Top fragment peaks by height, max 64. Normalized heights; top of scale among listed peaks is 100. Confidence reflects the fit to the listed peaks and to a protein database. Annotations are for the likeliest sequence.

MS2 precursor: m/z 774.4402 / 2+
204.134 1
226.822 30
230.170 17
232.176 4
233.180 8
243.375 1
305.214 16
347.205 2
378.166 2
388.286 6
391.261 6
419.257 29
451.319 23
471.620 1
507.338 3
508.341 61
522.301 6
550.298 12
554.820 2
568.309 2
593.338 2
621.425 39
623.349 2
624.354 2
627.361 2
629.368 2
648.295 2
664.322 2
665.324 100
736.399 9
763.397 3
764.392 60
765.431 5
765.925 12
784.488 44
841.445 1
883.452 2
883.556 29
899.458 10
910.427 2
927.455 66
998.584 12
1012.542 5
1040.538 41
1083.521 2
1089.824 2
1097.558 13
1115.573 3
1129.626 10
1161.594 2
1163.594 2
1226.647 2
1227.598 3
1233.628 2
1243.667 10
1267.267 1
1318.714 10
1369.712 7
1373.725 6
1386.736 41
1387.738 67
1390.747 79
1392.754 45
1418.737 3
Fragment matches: 451.319 (y1) | 508.341 (y2) | 621.425 (y3) | 784.488 (y4) | 883.556 (y5) | 998.584 (y6) | 1129.626 (y7) | 419.257 (b1) | 550.298 (b2) | 665.324 (b3) | 764.392 (b4) | 927.455 (b5) | 1040.538 (b6) | 1097.558 (b7) | 648.295 (b3-NH3) | 910.427 (b5-NH3) | 391.261 (a1) | 522.301 (a2) | 736.399 (a4) | 899.458 (a5) | 1012.542 (a6) | 765.431 (precursor-H2O 2+) | 765.925 (precursor-NH3 2+) | 378.166 (int(DVY)) | 305.214 (intact tag)
Top hit: (tmtpro)-NMDVYLGK(tmtpro)
Confidence in the match: secure
Not ruled out: none in contention
Modifications: a TMTpro tag on the N-terminus and a TMTpro tag on K8
Molecular formula: C57[13C]14H116N12[15N]4O19S
Monoisotopic mass: 1546.8674 Da
Mass error: -1.0 ppm
Matched intensity: 61%
Bonds covered: 7 of 7
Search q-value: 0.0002
Source protein: Small ribosomal subunit protein bS1 (rpsA, Q6MP05)
Position in protein: 176-183
Protein's organism: Bdellovibrio bacteriovorus
Measured neutral mass: 1546.866 Da

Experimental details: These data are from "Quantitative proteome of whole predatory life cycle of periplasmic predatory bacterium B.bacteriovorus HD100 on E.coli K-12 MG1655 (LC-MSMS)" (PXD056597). Organism(s): Bdellovibrio bacteriovorus HD100. Sample conditions: strain: HD100 and K-12 MG1655; material: cell pellet; genotype: wild type; medium: Ca/HEPES buffer. The digesting enzyme was trypsin. The peptides were measured on Orbitrap Fusion Lumos.